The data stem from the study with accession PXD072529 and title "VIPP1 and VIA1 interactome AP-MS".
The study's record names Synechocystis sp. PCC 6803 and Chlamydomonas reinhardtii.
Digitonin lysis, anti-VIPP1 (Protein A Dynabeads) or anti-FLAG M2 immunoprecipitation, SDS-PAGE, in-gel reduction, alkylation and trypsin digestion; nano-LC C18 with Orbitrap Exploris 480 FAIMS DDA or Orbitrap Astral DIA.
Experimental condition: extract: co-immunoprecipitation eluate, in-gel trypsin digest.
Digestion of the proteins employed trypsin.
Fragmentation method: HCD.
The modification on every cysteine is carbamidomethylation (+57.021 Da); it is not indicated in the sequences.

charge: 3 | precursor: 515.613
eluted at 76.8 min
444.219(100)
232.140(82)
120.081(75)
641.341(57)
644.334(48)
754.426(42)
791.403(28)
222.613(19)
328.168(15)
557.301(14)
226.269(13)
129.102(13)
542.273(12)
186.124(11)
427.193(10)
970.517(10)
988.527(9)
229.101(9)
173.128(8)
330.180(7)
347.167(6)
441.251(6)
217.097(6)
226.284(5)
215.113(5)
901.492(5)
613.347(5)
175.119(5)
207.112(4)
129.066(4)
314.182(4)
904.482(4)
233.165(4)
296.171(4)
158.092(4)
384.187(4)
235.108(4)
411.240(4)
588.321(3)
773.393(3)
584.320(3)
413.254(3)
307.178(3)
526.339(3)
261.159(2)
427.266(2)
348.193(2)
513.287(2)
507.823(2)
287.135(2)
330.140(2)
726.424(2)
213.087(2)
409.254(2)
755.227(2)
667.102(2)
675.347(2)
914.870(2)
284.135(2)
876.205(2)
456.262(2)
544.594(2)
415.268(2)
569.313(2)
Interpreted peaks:
y1+ +R: 175.119
y2+ +G: 232.140
y3+ +D: 347.167
y6+ +AIP[Oxidation]: 644.334
y7+ +F: 791.403
y8+ +L: 904.482
b2+ +GA: 129.066
b4+ +GK: 314.182
b6+ +PM: 542.273
b7+ +V: 641.341
b8+ +L: 754.426
b9+ +F: 901.492
y2-NH3+: 215.113
y3-NH3+: 330.140
y7-H2O+: 773.393
b4-H2O+: 296.171
a3+: 158.092
a7+: 613.347
internal-GK: 186.124
internal-PM: 229.101
internal-LF-CO: 233.165
internal-LF: 261.159
internal-PMV: 328.168
internal-PMVL: 441.251
internal-KPMV: 456.262
internal-PMVLF: 588.321
imm. F: 120.081
Ranking:
1. GAGKPMVLFAIP[Oxidation]DGR | 55%
2. GAGKPM[Oxidation]VLFAIPDGR | 40%
Too few site-determining ions to place the modification firmly.